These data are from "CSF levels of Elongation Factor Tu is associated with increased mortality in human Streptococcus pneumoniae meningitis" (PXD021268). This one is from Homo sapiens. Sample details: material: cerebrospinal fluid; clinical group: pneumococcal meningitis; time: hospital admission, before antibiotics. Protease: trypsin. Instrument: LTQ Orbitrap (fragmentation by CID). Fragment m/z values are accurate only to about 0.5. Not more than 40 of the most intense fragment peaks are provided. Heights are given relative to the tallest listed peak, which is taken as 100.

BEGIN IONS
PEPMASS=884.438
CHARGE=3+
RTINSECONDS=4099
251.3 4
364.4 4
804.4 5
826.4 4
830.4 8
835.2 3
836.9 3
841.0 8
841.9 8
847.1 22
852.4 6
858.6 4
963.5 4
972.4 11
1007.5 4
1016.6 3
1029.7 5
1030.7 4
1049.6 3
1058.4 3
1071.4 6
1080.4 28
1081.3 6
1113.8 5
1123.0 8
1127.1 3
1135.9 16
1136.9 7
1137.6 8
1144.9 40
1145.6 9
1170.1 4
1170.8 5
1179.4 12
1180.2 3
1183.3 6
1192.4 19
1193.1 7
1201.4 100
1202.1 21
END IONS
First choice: LHLETDSLALVALGALDTALYAAGSK plus a calcium ion in place of two protons (+37.947 Da), site not determined (outside chance)
Observed mass: 2650.292 Da
Annotation: {"251.3": "b2", "364.4": "b3", "847.1": "y25^3", "972.4": "y20^2 or b19^2", "1029.7": "y21^2", "1080.4": "y22^2", "1135.9": "y23-H2O^2 or y23-NH3^2", "1144.9": "y23^2", "1145.6": "b22^2", "1192.4": "y24-H2O^2 or b11", "1201.4": "y24^2"}